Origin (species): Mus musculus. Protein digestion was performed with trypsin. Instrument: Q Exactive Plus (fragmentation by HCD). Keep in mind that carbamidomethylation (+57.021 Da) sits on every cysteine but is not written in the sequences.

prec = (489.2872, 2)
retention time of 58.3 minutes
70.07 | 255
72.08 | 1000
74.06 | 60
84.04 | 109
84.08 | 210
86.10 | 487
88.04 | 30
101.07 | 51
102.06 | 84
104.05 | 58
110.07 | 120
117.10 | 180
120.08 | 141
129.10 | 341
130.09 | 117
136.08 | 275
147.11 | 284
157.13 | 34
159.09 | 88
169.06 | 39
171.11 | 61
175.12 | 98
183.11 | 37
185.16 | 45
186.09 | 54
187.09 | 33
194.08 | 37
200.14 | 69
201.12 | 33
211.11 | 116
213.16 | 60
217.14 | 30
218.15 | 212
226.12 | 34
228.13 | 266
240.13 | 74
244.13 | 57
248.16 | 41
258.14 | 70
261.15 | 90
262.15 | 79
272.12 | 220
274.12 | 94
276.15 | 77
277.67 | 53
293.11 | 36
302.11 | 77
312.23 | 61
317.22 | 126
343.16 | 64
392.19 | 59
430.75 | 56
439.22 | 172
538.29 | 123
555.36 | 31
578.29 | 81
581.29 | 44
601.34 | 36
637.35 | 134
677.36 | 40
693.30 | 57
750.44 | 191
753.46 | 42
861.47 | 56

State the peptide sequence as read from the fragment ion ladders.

The neutral mass is 976.560 Da for the 2+ precursor at m/z 489.2872.

y series (read from the C-terminus; start 19.018, water plus a proton):
y1 147.11: +128.09 = K
y2 276.15: +129.04 = E
y3 439.22: +163.07 = Y
y4 538.29: +99.07 = V
y5 637.35: +99.06 = V
y6 750.44: +113.09 = L/I
Remaining mass between the last y ion and MH+: 227.13 = possibly A + R, or L/I + N, or Q + V (order not shown)

The steps fix <227.13>LVVYEK, where a mass stands for residues that they leave open. Any L could be I.

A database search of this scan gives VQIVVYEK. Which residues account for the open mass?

VQ weighs 227.127, for the gap of 227.13.
Peptide mass: 976.559 Da (calculated).

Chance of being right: 0.99
Interpreted peaks: immonium V 72.08; immonium L/I 86.10; y_1-H2O+ 129.10; y_1+ 147.11; immonium Y 136.08; b_2+ 228.13; immonium K-NH3 84.08; y_6+ 750.44; y_3+ 439.22; y_5+ 637.35; y_4+ 538.29; y_1-NH3+ 130.09; b_2-NH3+ 211.11; immonium E-H2O 84.04; immonium E 102.06; y_2+ 276.15; y_2-H2O+ 258.14; a_2+ 200.14; internal IVV 312.23; internal IV 213.16; y_7-NH3+ 861.47; y_7-H2O++ 430.75; immonium Q 101.07; internal IV-CO 185.16; internal YE 293.11